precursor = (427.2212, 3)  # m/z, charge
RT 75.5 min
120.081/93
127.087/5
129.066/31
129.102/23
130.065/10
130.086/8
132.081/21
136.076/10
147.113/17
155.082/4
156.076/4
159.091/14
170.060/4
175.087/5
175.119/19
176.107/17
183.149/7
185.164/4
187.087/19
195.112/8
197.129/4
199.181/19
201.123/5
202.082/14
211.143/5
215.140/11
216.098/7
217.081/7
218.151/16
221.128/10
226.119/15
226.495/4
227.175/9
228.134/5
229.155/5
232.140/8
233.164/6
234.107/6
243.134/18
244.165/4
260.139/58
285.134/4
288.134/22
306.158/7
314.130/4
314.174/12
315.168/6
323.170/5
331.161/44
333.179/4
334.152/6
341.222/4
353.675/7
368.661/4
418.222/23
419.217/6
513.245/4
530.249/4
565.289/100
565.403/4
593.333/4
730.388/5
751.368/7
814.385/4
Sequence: FTGPFHFIDAK
Certainty: 0.80
Precursor neutral mass: 1278.642 Da
What each peak is:
* 120.081 = F immonium
* 129.102 = y1-H2O
* 130.086 = y1-NH3
* 147.113 = y1
* 201.123 = y2-NH3
* 218.151 = y2
* 221.128 = a2
* 288.134 = b3-H2O
* 315.168 = y3-H2O
* 333.179 = y3
* 513.245 = HFID internal
* 593.333 = y5
* 730.388 = y6

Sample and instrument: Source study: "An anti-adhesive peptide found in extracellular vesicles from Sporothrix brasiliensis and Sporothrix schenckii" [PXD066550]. Derived from Sporothrix sp. The protease used was trypsin. Fragment spectra were generated by HCD and measured on Orbitrap Exploris 480.